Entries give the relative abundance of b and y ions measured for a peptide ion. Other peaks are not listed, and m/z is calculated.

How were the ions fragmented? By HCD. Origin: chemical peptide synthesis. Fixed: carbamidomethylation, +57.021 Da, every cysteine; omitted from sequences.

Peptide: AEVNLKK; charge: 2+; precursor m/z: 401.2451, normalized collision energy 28
147.113 17 y1+
201.087 60 b2+
275.208 17 y2+
300.155 4 b3+
301.205 10 y5++
365.727 10 y6++
388.292 10 y3+
414.198 3 b4+
502.335 37 y4+
527.282 3 b5+
601.403 100 y5+
730.446 23 y6+

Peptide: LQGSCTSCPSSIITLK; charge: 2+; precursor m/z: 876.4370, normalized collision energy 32
147.113 21 y1+
242.150 65 b2+
260.197 17 y2+
299.171 23 b3+
361.245 52 y3+
386.203 9 b4+
474.329 38 y4+
509.784 2 y9++
546.234 3 b5+
587.413 10 y5+
647.282 2 b6+
674.445 13 y6+
683.839 3 y12++
727.355 3 y13++
734.314 3 b7+
761.477 7 y7+
819.895 3 y15++
858.529 100 y8+
894.344 6 b8+
1018.560 38 y9+
1105.592 45 y10+
1165.461 3 b11+
1206.640 36 y11+
1278.545 3 b12+
1366.671 23 y12+
1453.703 12 y13+
1510.724 59 y14+

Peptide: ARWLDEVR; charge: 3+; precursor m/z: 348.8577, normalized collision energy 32
175.119 75 y1+
228.146 97 b2+
274.187 100 y2+
403.230 60 y3+
414.225 41 b3+
518.257 75 y4+
527.309 12 b4+
642.336 10 b5+

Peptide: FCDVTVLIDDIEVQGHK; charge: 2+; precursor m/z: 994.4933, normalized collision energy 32
284.172 10 y2+
308.106 37 b2+
341.193 13 y3+
423.133 100 b3+
469.252 30 y4+
522.202 16 b4+
568.320 21 y5+
623.249 13 b5+
697.363 17 y6+
722.318 12 b6+
810.447 22 y7+
925.474 23 y8+
1040.501 62 y9+
1153.585 71 y10+
1266.669 95 y11+
1365.737 44 y12+
1466.785 52 y13+
1565.853 10 y14+

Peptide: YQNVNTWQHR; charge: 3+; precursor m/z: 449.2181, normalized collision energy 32
175.119 65 y1+
292.129 39 b2+
312.178 57 y2+
313.662 6 y4++
364.185 9 y5++
406.172 17 b3+
421.207 18 y6++
440.236 100 y3+
470.741 10 y7++
505.241 7 b4+
527.763 12 y8++
591.792 3 y9++
619.283 2 b5+
626.316 75 y4+
720.331 3 b6+
727.363 51 y5+
841.406 91 y6+
940.475 13 y7+
1054.518 5 y8+

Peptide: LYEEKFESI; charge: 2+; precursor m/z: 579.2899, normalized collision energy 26
132.102 11 y1+
219.134 21 y2+
277.155 43 b2+
406.197 6 b3+
470.227 1 b7++
495.245 2 y4+
513.743 6 b8++
522.748 9 y8++
535.240 4 b4+
623.340 12 y5+
752.383 24 y6+
810.403 4 b6+
881.425 100 y7+
939.446 14 b7+
1026.478 14 b8+
1044.488 31 y8+

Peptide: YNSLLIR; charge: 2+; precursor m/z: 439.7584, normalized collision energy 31
175.119 18 y1+
278.114 22 b2+
288.203 14 y2+
365.146 5 b3+
401.287 48 y3+
514.371 22 y4+
601.403 100 y5+
715.446 60 y6+

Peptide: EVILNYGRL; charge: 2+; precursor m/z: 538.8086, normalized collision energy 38
229.118 44 b2+
288.203 2 y2+
342.202 5 b3+
345.224 13 y3+
508.288 25 y4+
622.331 99 y5+
735.415 100 y6+
848.499 54 y7+
947.567 1 y8+

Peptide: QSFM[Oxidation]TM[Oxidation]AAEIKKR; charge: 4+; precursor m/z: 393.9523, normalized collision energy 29
175.119 44 y1+
216.098 3 b2+
216.158 3 y3++
272.700 41 y4++
303.214 20 y2+
337.221 10 y5++
355.202 6 y9+++
363.166 8 b3+
372.740 41 y6++
404.214 3 y10+++
408.259 100 y7++
431.309 28 y3+
453.237 6 y11+++
481.776 34 y8++
510.202 4 b4+
532.300 21 y9++
544.393 17 y4+
605.818 7 y10++
611.249 2 b5+
673.436 12 y5+
744.473 8 y6+
815.510 9 y7+

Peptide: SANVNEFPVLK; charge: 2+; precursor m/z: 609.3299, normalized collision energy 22
147.113 13 y1+
159.076 13 b2+
260.197 9 y2+
273.119 35 b3+
359.265 2 y3+
372.188 31 b4+
456.318 35 y4+
473.274 2 y8++
486.231 5 b5+
530.295 30 y9++
565.814 3 y10++
603.386 29 y5+
615.273 8 b6+
732.429 21 y6+
762.342 8 b7+
846.472 100 y7+
945.540 23 y8+
958.463 2 b9+
1059.583 13 y9+
1071.547 4 b10+

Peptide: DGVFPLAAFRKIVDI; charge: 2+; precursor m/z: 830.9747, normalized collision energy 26
173.056 2 b2+
247.129 2 y2+
272.124 90 b3+
419.193 14 b4+
516.245 5 b5+
621.882 100 y11++
629.329 2 b6+
658.380 17 b12++
695.416 64 y12++
700.366 5 b7+
707.914 19 b13++
743.477 2 y6+
744.951 2 y13++
765.427 29 b14++
771.404 2 b8+
773.461 21 y14++
890.546 7 y7+
961.583 14 y8+
1032.620 14 y9+
1145.704 10 y10+
1202.668 2 b11+
1242.757 64 y11+
1389.825 7 y12+

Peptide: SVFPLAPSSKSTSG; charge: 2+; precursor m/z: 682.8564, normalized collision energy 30
163.071 5 y2+
187.108 45 b2+
334.176 13 b3+
375.685 7 y8++
411.204 6 y9++
431.229 8 b4+
479.246 7 y5+
516.272 54 y11++
544.313 3 b5+
551.301 4 b11++
566.278 6 y6+
589.806 26 y12++
615.350 7 b6+
645.340 2 b13++
653.310 6 y7+
750.363 100 y8+
821.400 40 y9+
934.484 11 y10+
1031.537 41 y11+
1178.605 3 y12+